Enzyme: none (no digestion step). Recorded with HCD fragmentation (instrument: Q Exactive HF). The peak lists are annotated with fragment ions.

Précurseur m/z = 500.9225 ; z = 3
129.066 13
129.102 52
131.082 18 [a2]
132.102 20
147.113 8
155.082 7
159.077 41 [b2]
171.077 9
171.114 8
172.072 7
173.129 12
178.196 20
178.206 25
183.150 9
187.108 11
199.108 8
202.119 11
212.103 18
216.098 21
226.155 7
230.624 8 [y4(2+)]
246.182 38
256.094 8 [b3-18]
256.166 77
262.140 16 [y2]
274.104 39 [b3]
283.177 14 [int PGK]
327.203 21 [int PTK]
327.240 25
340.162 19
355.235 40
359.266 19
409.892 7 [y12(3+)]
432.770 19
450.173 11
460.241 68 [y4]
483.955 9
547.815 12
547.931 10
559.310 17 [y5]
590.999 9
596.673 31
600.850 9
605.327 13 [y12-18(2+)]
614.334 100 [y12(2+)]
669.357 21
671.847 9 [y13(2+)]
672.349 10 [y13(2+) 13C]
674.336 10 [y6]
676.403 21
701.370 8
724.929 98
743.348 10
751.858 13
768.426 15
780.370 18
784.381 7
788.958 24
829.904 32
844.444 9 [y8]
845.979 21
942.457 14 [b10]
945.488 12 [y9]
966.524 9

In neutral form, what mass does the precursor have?
1499.746 Da = 3 × (m/z − 1.00728).

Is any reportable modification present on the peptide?
Nope.

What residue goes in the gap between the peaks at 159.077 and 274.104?
That is a gap of 115.027, so it matches aspartate (D) (residue mass 115.027).

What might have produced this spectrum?
TGDPGKTGLDVPTKD [0.99]